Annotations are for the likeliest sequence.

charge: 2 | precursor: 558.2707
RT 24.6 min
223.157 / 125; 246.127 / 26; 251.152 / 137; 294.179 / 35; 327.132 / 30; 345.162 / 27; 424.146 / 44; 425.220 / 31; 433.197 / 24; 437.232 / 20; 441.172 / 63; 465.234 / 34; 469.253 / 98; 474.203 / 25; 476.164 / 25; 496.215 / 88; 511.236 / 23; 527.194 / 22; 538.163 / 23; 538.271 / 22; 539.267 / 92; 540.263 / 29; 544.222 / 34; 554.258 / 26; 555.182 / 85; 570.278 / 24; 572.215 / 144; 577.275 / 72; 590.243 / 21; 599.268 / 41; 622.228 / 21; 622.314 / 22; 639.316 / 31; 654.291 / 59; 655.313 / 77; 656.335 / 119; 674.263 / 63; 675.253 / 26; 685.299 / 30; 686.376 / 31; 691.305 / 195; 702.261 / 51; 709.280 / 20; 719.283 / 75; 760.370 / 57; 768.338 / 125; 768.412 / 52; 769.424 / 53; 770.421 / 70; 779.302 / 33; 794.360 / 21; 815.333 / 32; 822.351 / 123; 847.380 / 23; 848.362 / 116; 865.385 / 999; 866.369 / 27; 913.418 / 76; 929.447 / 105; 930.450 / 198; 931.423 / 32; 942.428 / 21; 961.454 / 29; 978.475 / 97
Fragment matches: y2 +FK at 294.179 | y3 +M at 425.220 | y4 +N at 539.267 | y5 +D at 654.291 | y6 +N at 768.338 | y7 +P at 865.385 | y7++ at 433.197 | y8 +L at 978.475 | b2 +HL at 251.152 | b5 +PND at 577.275 | b6 +N at 691.305 | b7 +M at 822.351 | y7-H2O at 847.380 | y7-NH3 at 848.362 | y8-NH3 at 961.454 | a2 at 223.157 | a7 at 794.360 | int(PND) at 327.132 | int(PNDN) at 441.172 | int(PNDNM) at 572.215 | int(PNDNMF) at 719.283
Peptide matches:
#1 HLPNDNMFK [99%]
Theoretical neutral mass: 1114.5230 Da; Error: +3.5 ppm; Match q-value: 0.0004; Residues whose order the peaks leave open: F8-K9

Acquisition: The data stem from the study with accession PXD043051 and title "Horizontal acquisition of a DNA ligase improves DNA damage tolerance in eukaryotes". The sample was prepared from Adineta vaga. Sample conditions: material: whole animal soluble protein extract. The digest was prepared with trypsin. The mass spectrometer was timsTOF Pro.